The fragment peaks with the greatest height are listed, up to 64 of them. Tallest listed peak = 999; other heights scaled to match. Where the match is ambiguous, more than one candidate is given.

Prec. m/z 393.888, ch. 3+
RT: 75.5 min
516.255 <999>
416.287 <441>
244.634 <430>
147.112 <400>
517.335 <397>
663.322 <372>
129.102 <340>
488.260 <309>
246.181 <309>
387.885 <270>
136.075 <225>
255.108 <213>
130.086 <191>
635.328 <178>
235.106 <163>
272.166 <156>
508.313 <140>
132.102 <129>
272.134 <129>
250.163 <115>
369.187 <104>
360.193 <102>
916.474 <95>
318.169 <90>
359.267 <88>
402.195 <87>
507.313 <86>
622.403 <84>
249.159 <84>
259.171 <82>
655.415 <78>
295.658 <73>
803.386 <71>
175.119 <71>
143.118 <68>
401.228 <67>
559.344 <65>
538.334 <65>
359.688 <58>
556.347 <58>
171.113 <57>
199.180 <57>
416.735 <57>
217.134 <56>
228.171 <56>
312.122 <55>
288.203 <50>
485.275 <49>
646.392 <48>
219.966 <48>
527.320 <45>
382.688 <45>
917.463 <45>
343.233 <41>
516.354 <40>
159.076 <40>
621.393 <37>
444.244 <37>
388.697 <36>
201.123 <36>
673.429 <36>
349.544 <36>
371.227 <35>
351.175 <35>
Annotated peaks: y1-H2O+ 129.102 | y1-NH3+ 130.086 | GL-CO internal 143.118 | y1+ 147.112 | TG internal 159.076 | GL internal 171.113 | y2-H2O+ 228.171 | y2+ 246.181 | y5-H2O++ 250.163 | b2-NH3+ 255.108 | y5++ 259.171 | b2+ 272.134 | b3-H2O+ 351.175 | y3+ 359.267 | b3+ 369.187 | TGLV internal 371.227 | b6++ 382.688 | precursor-H2O+++ 387.885 | RPF internal 401.228 | b7-H2O++ 402.195 | y4+ 416.287 | a4+ 488.260 | b4+ 516.255 | y5+ 517.335 | a5+ 635.328 | y6-H2O+ 646.392 | b5+ 663.322 | b7-H2O+ 803.386 | b8-H2O+ 916.474 | b8-NH3+ 917.463
Peptide: DRPFFTGLVK (0.99)
Modified residues: none
Explained intensity: 66%
Species: Cricetulus griseus
Stretches of unproven order: D1-R2

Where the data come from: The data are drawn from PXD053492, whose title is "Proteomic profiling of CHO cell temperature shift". The sample originates from Cricetulus griseus. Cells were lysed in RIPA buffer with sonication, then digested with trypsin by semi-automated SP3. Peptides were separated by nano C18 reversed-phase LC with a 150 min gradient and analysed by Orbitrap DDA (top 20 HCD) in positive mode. Sample conditions: strain: CHO-K1 (monoclonal antibody producing); material: cells; medium: SFM-II; treatment: 37 °C (no shift). The digestion used trypsin. The instrument in this experiment was Orbitrap Eclipse; ions were fragmented by HCD.